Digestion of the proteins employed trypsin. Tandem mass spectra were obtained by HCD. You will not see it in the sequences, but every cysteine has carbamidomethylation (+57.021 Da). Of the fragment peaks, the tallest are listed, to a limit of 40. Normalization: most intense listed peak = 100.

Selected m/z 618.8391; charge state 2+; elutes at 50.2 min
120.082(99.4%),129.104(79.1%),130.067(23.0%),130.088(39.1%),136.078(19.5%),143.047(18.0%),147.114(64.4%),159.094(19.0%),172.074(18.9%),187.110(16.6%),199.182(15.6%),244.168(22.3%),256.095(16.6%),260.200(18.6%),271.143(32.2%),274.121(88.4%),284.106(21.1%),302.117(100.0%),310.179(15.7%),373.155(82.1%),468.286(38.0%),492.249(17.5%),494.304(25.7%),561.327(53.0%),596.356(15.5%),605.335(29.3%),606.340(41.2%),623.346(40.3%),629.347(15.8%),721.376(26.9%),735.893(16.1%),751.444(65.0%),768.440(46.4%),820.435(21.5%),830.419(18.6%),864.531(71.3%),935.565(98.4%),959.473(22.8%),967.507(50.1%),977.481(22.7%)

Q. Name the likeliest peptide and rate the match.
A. {"N(+0.98)WALKESFIK": "99%"}

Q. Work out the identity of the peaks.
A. 120.08 immonium F; 129.10 y1-H2O; 130.09 y1-NH3; 147.11 y1; 159.09 immonium W; 260.20 y2; 274.12 a2; 284.11 b2-H2O; 302.12 b2; 373.16 b3; 468.29 y8++; 492.25 internal KESF; 494.30 y4; 561.33 y9++; 605.34 y5-H2O; 623.35 y5; 751.44 y6; 830.42 b7; 864.53 y7; 935.57 y8; 959.47 b8-H2O; 977.48 b8

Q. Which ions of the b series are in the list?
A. b2, b3, b7 and b8.